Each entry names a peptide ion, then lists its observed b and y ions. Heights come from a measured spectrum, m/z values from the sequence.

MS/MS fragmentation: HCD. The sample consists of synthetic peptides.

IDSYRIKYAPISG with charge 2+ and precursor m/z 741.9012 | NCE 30
163.071	8	y2+
229.118	22	b2+
276.155	5	y3+
316.150	4	b3+
373.208	91	y4+
444.245	21	y5+
555.801	18	b9++
604.327	36	b10++
607.309	3	y6+
627.846	46	y11++
635.315	13	b5+
660.869	51	b11++
685.359	7	y12++
704.385	18	b12++
735.404	6	y7+
748.399	11	b6+
848.488	3	y8+
876.494	27	b7+
1039.557	21	b8+
1110.594	100	b9+
1207.647	10	b10+
1254.684	3	y11+
1369.711	3	y12+

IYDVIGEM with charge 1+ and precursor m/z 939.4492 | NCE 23
277.155	4	b2+
279.101	2	y2+
336.122	3	y3+
392.182	29	b3+
449.206	32	y4+
491.250	100	b4+
548.275	17	y5+
604.334	68	b5+
661.356	19	b6+
663.302	7	y6+
790.398	55	b7+
826.365	1	y7+

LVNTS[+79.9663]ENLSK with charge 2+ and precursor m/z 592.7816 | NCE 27
147.113	6	y1+
213.160	56	b2+
234.145	14	y2+
327.203	14	b3+
461.272	7	y4+
486.705	12	y8++
536.240	10	y9++
590.314	8	y5+
757.313	18	y6+
858.360	15	y7+
972.403	100	y8+
1071.472	10	y9+

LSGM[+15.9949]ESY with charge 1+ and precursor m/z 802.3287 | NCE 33
182.081	33	y1+
201.123	10	b2+
258.145	56	b3+
269.113	16	y2+
398.156	14	y3+
405.180	100	b4+
534.223	36	b5+
545.191	11	y4+
602.213	9	y5+
621.255	20	b6+
689.245	9	y6+

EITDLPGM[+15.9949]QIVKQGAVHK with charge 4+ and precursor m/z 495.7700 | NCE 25
147.113	3	y1+
243.134	5	b2+
320.182	1	y6++
383.240	1	y3+
384.230	2	y7++
418.904	2	y11+++
433.764	6	y8++
437.912	2	y12+++
459.209	5	b4+
470.262	100	y13+++
490.306	5	y9++
507.957	17	y14+++
511.299	3	y5+
554.335	5	y10++
572.293	3	b5+
579.982	5	y16+++
627.853	3	y11++
639.357	2	y6+
656.364	13	y12++
704.890	50	y13++
726.367	2	b7+
761.432	5	y14++
767.452	2	y7+
818.946	2	y15++

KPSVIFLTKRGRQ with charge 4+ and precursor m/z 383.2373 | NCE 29
147.076	2	y1+
157.097	1	b3++
226.155	9	b2+
313.187	3	b3+
322.701	3	y5++
335.870	4	y8+++
360.199	2	y3+
373.225	26	y6++
412.255	35	b4+
429.767	53	y7++
467.949	5	y12+++
503.301	100	y8++
525.340	12	b5+
559.843	13	y9++
609.378	4	y10++
644.395	2	y5+
652.893	8	y11++
672.408	3	b6+

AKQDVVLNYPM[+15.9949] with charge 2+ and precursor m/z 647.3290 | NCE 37
166.053	31	y1+
200.139	5	b2+
263.106	100	y2+
328.198	3	b3+
426.169	7	y3+
443.225	5	b4+
542.293	6	b5+
641.362	5	b6+
754.446	2	b7+
851.433	1	y7+
868.489	3	b8+
1031.552	2	b9+

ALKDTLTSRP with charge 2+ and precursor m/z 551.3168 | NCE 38
116.071	27	y1+
185.128	11	b2+
272.172	5	y2+
359.204	10	y3+
428.250	12	b4+
459.256	48	y8++
460.251	43	y4+
529.298	5	b5+
573.336	24	y5+
674.383	52	y6+
789.410	100	y7+
917.505	34	y8+

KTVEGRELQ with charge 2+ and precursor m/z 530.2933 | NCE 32
147.076	10	y1+
230.150	8	b2+
457.259	3	b8++
458.261	3	b4+
602.326	27	y5+
731.368	33	y6+
830.437	73	y7+
931.484	100	y8+